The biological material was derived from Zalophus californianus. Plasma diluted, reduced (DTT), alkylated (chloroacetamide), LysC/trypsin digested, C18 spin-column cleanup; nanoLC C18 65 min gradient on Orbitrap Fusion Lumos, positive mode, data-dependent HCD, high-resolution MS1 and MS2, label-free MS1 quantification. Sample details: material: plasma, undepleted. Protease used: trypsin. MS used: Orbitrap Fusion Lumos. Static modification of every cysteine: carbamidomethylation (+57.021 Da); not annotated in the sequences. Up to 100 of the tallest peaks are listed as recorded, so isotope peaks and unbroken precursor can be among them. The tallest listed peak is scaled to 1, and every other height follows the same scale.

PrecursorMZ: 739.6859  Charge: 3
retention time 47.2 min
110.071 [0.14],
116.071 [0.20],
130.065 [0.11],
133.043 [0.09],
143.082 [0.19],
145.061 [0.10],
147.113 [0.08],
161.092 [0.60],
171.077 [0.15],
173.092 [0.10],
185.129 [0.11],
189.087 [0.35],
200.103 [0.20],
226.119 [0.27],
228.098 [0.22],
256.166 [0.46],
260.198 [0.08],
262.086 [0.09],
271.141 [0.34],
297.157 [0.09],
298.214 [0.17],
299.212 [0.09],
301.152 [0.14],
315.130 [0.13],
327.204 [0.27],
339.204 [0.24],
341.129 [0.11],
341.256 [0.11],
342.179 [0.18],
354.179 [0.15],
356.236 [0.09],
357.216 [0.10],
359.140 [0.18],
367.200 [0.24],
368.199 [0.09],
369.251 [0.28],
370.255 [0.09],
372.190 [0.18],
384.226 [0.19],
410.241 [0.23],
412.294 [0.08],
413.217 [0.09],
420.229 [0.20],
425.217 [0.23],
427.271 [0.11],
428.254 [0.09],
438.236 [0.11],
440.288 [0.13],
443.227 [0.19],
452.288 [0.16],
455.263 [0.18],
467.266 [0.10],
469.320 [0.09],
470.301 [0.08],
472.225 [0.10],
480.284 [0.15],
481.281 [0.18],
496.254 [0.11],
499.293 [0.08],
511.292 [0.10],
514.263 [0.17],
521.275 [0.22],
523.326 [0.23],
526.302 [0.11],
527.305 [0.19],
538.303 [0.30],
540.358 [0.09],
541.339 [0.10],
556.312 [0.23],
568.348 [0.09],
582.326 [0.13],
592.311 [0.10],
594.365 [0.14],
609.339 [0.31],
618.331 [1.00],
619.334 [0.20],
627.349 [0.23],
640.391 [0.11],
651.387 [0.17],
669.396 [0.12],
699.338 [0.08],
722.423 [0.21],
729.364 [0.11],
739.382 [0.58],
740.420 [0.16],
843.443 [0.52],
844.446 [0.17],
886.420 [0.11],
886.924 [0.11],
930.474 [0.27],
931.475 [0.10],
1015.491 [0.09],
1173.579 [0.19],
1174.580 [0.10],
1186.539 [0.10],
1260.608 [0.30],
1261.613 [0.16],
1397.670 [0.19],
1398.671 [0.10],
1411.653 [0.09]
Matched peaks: 110.071: immonium H; 133.043: immonium C(cam); 147.113: y1; 161.092: a2; 171.077: b2-18; 189.087: b2; 228.098: b3-18; 260.198: y2; 301.152: y5-17^2; 315.130: b4-18; 341.129: internal PTC-18; 359.140: internal PTC; 413.217: y7-18^2; 420.229: y3; 472.225: internal PTCI; 521.275: y4; 618.331: y5; 619.334: y5+i; 699.338: y12^2; 729.364: y6-17; 843.443: y7; 844.446: y7+i; 886.420: y15^2; 886.924: y15^2+i; 930.474: y8; 931.475: y8+i; 1173.579: y10; 1174.580: y10+i; 1260.608: y11; 1261.613: y11+i; 1397.670: y12; 1398.671: y12+i
Putative peptide: TSGSITCLHSGWSPQPTCIK
Estimated confidence: 0.99
PTMs: only the fixed ones | Monoisotopic mass: 2216.0354 Da | Mass error: +0.2 ppm | Matched intensity: 37% | Cleavages seen: 12 of 19 | Protein: Complement factor H isoform X1 (CFH, A0A6P9ETT6) | Position in protein: 186-205 | Species: Zalophus californianus | Precursor neutral mass: 2216.036 Da | Residues whose order the peaks leave open: T1-S2, G3-I5, T6-L8, G11-W12, P14-Q15